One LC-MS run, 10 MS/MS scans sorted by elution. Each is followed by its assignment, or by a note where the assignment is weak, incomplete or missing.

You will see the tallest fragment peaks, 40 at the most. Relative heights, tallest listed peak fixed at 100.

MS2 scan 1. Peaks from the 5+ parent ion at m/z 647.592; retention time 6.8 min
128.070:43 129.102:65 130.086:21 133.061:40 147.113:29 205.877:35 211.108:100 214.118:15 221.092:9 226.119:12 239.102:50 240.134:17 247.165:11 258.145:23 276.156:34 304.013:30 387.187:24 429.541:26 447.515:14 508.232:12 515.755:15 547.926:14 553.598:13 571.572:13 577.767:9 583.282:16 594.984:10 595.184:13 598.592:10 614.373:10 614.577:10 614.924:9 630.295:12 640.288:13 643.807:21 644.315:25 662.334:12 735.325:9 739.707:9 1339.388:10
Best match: none found

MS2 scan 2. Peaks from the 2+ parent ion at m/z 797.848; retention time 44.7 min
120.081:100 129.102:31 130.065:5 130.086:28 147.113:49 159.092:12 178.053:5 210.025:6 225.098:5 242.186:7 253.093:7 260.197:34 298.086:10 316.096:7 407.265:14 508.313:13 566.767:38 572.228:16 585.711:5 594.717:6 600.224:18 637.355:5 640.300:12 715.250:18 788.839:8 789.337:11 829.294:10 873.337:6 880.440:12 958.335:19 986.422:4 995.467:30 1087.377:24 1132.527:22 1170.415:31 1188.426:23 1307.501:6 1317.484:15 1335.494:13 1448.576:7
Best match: no peptide assigned

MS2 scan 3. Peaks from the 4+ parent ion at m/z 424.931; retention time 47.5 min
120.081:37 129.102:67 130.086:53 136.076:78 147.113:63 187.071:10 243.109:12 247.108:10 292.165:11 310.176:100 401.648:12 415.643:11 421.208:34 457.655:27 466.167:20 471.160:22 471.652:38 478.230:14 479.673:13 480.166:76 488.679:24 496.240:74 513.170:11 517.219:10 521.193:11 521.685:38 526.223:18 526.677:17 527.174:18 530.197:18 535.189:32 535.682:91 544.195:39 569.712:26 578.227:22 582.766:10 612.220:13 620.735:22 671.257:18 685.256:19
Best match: unidentified

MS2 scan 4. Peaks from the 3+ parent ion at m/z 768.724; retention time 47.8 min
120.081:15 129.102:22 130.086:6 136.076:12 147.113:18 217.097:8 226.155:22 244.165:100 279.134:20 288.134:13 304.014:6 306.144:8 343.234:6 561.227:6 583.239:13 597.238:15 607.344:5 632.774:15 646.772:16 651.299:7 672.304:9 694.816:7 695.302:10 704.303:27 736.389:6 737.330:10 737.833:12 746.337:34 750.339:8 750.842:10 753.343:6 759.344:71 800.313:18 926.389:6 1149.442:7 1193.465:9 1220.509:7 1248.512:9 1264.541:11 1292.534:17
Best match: no reliable match

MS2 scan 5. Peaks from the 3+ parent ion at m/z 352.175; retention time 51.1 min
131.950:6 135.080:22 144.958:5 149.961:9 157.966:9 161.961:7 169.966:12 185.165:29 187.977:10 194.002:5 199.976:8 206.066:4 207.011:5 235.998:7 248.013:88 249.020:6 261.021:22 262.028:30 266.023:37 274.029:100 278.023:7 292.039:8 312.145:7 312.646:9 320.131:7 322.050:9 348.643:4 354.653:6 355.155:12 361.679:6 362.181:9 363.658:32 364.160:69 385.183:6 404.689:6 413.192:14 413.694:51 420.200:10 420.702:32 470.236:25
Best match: unknown

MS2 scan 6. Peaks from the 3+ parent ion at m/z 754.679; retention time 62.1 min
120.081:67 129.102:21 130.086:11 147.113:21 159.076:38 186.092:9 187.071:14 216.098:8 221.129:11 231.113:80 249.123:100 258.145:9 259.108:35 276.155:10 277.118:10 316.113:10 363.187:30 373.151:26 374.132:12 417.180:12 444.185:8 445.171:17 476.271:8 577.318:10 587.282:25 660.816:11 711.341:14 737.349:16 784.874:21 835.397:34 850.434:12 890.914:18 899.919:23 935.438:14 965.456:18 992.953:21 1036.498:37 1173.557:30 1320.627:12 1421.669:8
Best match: unidentified

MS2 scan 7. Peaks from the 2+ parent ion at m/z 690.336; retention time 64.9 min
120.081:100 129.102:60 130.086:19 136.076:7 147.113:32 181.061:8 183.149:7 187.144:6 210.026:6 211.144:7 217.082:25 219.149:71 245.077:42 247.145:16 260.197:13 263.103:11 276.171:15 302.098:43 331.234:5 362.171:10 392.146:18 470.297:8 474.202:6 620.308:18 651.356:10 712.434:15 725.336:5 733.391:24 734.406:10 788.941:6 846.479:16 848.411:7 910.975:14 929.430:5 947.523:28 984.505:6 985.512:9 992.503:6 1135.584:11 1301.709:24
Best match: DEGMTLLC[Carbamidomethyl]EALK [0.90]
Ions assigned: y1-H2O = 129.102, b3 = 302.098, b2 = 245.077, y1 = 147.113, y8 = 947.523, a2 = 217.082, y6 = 733.391, y1-NH3 = 130.086, y5 = 620.308, y7 = 846.479, y2 = 260.197, y10 = 1135.584, internal LC[Carbamidomethyl]EA = 474.202, y3 = 331.234

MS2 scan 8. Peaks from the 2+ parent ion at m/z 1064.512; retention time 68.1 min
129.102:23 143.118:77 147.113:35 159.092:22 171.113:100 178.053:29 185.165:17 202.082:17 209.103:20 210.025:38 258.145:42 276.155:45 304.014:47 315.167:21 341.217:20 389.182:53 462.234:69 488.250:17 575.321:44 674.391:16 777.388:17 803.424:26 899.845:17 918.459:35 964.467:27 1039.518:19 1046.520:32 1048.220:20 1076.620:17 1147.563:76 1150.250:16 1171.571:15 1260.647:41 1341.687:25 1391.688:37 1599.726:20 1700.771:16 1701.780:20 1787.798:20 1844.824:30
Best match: unidentified

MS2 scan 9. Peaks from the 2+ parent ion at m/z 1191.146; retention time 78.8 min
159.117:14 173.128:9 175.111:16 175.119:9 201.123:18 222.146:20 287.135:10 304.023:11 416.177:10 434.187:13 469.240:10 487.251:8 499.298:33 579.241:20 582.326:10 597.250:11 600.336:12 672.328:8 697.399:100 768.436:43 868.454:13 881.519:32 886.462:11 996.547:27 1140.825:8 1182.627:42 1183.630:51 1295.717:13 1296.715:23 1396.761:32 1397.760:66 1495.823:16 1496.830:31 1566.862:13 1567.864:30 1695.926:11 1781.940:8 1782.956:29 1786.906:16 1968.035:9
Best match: SLITGGASQAVTLWDLAPTPQVR [0.99]
Ions assigned: y6 = 697.399, y10 M+1 = 1183.630, y7 = 768.436, y10 = 1182.627, y4 = 499.298, y8 = 881.519, y12 = 1396.761, y9 = 996.547, b2 = 201.123, y13 = 1495.823, y11 = 1295.717, b10-H2O = 868.454, y14 = 1566.862, b7 = 600.336, b10 = 886.462, internal ASQ = 287.135, b7-H2O = 582.326, a2 = 173.128, y1 = 175.119, b18 = 1781.940

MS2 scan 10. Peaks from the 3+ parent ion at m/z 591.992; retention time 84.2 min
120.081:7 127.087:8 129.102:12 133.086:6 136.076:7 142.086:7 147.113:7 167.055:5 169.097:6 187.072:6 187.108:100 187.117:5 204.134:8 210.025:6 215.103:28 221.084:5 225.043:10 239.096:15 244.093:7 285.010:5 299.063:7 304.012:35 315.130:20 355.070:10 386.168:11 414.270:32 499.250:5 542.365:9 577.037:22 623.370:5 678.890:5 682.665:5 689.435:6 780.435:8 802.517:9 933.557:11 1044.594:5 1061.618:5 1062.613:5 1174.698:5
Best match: DVADQALQMLFKPLGK [0.99]
Ions assigned: a2 = 187.108, y4 = 414.270, b2 = 215.103, internal ADQ = 315.130, y1-H2O = 129.102, y8 = 933.557, internal ADQA = 386.168, y5 = 542.365, y7 = 802.517, y2 = 204.134, y14^2+ = 780.435, internal DQ = 244.093, immonium F = 120.081, y1 = 147.113, internal AD = 187.072, y6 = 689.435, y10 = 1174.698, y9 M+1 = 1062.613, y9-NH3 = 1044.594, y11^2+ = 623.370, y12-NH3^2+ = 678.890, y9 = 1061.618

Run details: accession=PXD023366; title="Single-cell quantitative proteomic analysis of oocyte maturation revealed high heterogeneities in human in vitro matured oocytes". The sample was taken from Homo sapiens. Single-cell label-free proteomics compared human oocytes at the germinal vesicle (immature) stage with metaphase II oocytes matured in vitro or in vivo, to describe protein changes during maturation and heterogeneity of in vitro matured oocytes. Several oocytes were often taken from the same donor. Single oocytes lysed in RapiGest, reduced with DTT, alkylated with iodoacetamide, digested with trypsin, desalted on StageTips; label-free LC-MS/MS on a Q Exactive HF. Sample conditions: material: oocyte (single cell); time: metaphase II; treatment: in vitro maturation. Proteolysis: trypsin. These are HCD spectra acquired on Q Exactive HF.